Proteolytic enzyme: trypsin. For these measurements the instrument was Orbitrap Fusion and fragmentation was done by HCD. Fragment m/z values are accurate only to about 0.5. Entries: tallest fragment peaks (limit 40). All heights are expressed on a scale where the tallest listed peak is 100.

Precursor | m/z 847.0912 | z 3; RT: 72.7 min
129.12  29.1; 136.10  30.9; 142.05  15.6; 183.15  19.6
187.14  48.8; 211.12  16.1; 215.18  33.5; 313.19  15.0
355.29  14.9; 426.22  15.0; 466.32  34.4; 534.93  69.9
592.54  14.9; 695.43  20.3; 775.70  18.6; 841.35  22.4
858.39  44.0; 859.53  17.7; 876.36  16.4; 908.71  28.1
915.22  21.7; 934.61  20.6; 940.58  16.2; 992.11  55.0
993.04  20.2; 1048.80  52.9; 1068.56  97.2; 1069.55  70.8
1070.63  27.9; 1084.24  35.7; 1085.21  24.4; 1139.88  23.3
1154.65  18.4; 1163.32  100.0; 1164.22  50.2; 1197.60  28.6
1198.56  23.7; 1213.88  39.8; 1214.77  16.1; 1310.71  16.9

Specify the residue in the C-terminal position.
Lysine (K).

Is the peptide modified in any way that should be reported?
No, none.

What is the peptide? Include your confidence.
* LTGTAIDCYKYLEPLYNDYRK: 0.99

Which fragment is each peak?
129.12 [y1-H2O], 136.10 [immonium Y], 187.14 [a2], 215.18 [b2], 355.29 [b4-H2O], 426.22 [b5-H2O], 466.32 [y3], 534.93 [y12+++ or y8++], 695.43 [y5], 775.70 [y19+++ or b14-H2O++], 858.39 [y6], 859.53 [y6 iso1], 934.61 [y14++], 992.11 [y15++], 1048.80 [y16++], 1068.56 [y8], 1069.55 [y8 iso1], 1084.24 [y17++], 1163.32 [y19++], 1197.60 [y9], 1198.56 [y9 iso1], 1213.88 [y20++], 1310.71 [y10]

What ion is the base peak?
The ion y19++ accounts for m/z 1163.32: the last 19 residues (GTAIDCYKYLEPLYNDYRK), charge 2+.

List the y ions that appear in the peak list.
y3, y5, y6, y8, y9, y10, y14, y15, y16, y17, y19 and y20.

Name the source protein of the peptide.
Pre-mRNA-splicing factor 38A (Prpf38a, Q4FK66), residues 109 to 129.